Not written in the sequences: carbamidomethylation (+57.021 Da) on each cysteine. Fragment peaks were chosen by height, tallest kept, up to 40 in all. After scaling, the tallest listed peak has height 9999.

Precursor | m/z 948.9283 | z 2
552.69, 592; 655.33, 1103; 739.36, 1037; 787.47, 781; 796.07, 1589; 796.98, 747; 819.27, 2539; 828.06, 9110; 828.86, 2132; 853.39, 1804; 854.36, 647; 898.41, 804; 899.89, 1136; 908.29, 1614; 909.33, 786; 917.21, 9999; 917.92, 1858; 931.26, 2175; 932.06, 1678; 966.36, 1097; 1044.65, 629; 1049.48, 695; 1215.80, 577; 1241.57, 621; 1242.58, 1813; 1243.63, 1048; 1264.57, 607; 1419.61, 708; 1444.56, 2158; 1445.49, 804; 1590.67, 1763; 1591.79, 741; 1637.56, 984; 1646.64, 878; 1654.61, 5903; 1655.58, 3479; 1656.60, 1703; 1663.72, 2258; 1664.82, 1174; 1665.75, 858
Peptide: NKPLSDM[Oxidation]ELNSSSEDSK
Est. probability: 0.99
Modifications: oxidation on M7 | Monoisotopic mass: 1895.8419 Da | Error: +0.1 ppm | Taxon: Homo sapiens | Observed mass: 1895.842 Da | Residues the ladder does not order: N1-K2, P3-L4, S5-D6, M7-E8, E14-D15, S16-K17
Fragment matches:
739.36 → y7+
853.39 → y8+
966.36 → y9+
1242.58 → y11+
1444.56 → y13+
1654.61 → y15+
828.06 → y15++
655.33 → b6+
931.26 → b8+
1044.65 → b9+
1419.61 → b13+
1663.72 → b15+
1637.56 → y15-NH3+
1646.64 → b15-NH3+
854.36 → y8+ isotope
1243.63 → y11+ isotope
1445.49 → y13+ isotope
1655.58 → y15+ isotope
1664.82 → b15+ isotope

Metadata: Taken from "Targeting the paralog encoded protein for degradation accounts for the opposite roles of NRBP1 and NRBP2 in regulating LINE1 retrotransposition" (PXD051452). The biological material was derived from Homo sapiens. The study asks how the paralogous pseudokinases NRBP1 and NRBP2 regulate LINE1 retrotransposition. Endogenous NRBP1/2 was immunoprecipitated from MCF-7 cells with an antibody recognising both proteins and compared with a normal rabbit IgG control, in three replicates, to define the interactome. Experimental condition: strain: MCF-7; material: cells; extract: immunoprecipitate, in-gel trypsin digest. The proteins underwent trypsin digestion. Fragment masses are of low resolution, good to about 0.5 m/z.